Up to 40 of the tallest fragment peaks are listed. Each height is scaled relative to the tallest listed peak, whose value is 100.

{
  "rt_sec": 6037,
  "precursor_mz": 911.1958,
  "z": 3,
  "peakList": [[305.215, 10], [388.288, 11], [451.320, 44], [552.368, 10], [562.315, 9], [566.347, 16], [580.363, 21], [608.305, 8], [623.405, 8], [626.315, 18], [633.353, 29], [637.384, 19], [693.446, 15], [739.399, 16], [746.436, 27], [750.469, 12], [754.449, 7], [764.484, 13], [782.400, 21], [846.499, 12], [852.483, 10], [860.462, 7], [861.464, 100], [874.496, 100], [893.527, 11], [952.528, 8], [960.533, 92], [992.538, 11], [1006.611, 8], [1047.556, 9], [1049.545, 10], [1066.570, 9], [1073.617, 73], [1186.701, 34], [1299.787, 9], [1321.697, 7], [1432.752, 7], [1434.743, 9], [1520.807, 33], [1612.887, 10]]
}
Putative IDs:
#1 (tmtpro)-EVNNIPPTTTQILLEALEK(tmtpro): 90%
Modified residues: a TMTpro tag on the N-terminus and a TMTpro tag on K19 | Formula: C110[13C]14H209N25[15N]4O38 | Explained intensity: 30% | Backbone bonds with an ion: 8 of 18
Ions assigned: intact tag = 305.215, y(1) = 451.320, y(2) = 580.363, int. PPTTTQ = 626.315, y(3) = 693.446, y(4) = 764.484, a(5) = 846.499, b(5) = 874.496, y(5) = 893.527, y(6) = 1006.611, b(12) = 1612.887

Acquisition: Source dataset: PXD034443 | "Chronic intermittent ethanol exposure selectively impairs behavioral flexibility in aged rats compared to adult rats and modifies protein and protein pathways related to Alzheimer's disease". The biological material was derived from Rattus norvegicus. The sample: material: hippocampus; time: aged (70 weeks old at start); tmt mix: ethanol gavage and water gavage rats; fraction: 4. Cleavage enzyme: trypsin. For these measurements the instrument was Q Exactive HF.